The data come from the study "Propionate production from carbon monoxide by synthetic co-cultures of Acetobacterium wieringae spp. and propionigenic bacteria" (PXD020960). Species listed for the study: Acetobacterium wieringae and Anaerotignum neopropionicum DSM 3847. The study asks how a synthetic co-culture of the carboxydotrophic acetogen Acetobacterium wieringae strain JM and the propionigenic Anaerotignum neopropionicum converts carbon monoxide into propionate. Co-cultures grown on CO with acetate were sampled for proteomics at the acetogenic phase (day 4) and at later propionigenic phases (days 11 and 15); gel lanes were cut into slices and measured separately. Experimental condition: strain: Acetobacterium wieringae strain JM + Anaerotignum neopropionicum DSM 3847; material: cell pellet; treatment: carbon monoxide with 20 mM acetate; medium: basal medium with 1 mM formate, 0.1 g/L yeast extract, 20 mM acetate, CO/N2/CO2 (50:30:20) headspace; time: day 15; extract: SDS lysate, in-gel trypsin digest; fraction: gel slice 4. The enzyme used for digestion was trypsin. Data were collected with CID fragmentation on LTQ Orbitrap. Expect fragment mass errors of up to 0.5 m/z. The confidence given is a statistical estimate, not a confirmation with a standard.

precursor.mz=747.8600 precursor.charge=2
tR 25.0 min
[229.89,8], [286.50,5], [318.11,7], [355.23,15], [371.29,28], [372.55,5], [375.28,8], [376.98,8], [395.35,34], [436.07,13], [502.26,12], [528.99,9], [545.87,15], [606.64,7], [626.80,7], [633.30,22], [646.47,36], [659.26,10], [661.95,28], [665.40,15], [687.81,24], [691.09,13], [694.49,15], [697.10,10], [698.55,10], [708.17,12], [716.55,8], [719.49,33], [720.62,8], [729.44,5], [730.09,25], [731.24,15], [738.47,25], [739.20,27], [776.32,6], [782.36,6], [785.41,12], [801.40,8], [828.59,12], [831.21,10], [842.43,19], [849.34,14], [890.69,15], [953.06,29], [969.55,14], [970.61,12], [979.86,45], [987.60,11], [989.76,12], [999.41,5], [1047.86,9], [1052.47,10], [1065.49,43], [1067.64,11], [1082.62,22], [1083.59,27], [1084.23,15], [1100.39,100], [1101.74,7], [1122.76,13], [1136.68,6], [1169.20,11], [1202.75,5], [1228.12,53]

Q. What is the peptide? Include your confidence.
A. TAEAEGNQDAIKTF, probability 99%

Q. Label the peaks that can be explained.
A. 395.35 -> y3; 694.49 -> y6; 1122.76 -> y10; 661.95 -> y12++; 502.26 -> b5; 801.40 -> b8; 987.60 -> b10; 1100.39 -> b11; 355.23 -> b4-H2O; 1082.62 -> b11-H2O; 1083.59 -> b11-NH3; 739.20 -> precursor-H2O++

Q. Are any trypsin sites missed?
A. 1, after K12.

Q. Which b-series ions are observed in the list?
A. b5, b8, b10 and b11.

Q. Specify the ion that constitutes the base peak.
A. m/z: 1100.39 | Ion: b11 | Description: the first 11 residues (TAEAEGNQDAI), charge 1+